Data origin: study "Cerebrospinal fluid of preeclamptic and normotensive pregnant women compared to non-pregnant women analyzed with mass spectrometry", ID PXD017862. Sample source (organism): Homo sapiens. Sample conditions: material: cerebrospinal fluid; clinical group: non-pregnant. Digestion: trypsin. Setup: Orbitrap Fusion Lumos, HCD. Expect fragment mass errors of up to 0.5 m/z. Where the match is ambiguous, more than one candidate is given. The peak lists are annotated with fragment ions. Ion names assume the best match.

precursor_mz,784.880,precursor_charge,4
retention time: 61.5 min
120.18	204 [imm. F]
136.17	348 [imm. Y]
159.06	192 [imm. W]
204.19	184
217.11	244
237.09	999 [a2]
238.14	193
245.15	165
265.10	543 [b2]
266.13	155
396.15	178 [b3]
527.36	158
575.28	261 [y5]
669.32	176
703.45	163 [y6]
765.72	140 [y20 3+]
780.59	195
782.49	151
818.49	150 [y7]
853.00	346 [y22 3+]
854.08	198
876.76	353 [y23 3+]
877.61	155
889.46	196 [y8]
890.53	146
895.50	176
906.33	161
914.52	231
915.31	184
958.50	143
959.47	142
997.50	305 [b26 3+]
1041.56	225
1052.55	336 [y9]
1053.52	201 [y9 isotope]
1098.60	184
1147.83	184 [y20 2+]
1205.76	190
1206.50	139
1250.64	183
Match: TYMLAFDVNDEKNWGLSVYADKPETTK via the M+1 peak 0.40; TYMLAFDVNDEKN(+0.98)WGLSVYADKPETTK 0.30; TYMLAFDVN(+0.98)DEKNWGLSVYADKPETTK 0.10
Measured neutral mass: 3135.491 Da (M+1 peak)